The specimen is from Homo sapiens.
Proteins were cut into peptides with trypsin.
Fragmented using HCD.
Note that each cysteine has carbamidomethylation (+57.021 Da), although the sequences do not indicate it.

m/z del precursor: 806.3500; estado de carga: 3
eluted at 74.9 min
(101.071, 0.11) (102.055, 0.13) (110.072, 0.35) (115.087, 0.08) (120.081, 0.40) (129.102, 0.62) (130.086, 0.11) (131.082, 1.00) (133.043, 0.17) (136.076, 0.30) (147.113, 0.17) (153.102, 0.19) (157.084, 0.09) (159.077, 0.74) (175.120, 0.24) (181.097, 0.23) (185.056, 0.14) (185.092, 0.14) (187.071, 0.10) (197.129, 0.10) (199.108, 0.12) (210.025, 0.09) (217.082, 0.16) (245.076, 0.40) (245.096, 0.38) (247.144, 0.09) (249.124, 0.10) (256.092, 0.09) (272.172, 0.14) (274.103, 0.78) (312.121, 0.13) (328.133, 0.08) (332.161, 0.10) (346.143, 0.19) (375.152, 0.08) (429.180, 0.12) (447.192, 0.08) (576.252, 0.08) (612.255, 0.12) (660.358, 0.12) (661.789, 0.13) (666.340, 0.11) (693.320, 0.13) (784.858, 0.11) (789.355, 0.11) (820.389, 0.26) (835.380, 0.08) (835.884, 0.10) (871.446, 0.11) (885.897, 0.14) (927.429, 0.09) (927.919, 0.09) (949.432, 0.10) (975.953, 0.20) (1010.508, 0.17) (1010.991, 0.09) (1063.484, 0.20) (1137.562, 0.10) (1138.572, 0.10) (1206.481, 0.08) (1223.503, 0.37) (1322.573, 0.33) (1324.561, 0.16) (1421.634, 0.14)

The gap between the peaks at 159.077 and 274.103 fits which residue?
The residue matching the gap of 115.026 is aspartate (D), residue mass 115.027.

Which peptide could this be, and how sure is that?
SADEPM(+15.99)TTFVVCNECGNRWK [0.99]

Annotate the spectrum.
102.055 -> immonium E | 120.081 -> immonium F | 129.102 -> y1-H2O | 130.086 -> y1-NH3 | 131.082 -> a2 | 133.043 -> immonium C(cam) | 147.113 -> y1 | 159.077 -> b2 | 187.071 -> int(AD) | 217.082 -> int(DE-CO) | 245.076 -> int(DE) | 245.096 -> int(PM(+15.99)) | 247.144 -> int(FV) | 249.124 -> int(TF) | 256.092 -> b3-H2O | 274.103 -> b3 | 328.133 -> int(PM(+15.99)T-H2O) | 346.143 -> int(PM(+15.99)T) | 447.192 -> int(PM(+15.99)TT) | 612.255 -> y9^2 | 660.358 -> y5 | 661.789 -> y10^2 | 784.858 -> y12^2 | 820.389 -> y6 | 835.380 -> y13^2 | 835.884 -> y13^2 isotope | 949.432 -> y7 | 1206.481 -> y9-NH3 | 1223.503 -> y9 | 1322.573 -> y10 | 1421.634 -> y11

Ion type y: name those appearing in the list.
y1, y5, y6, y7, y9, y10, y11, y12 and y13.

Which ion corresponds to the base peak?
m/z 131.082 corresponds to a2, i.e. the first 2 residues (SA), charge 1+, minus CO.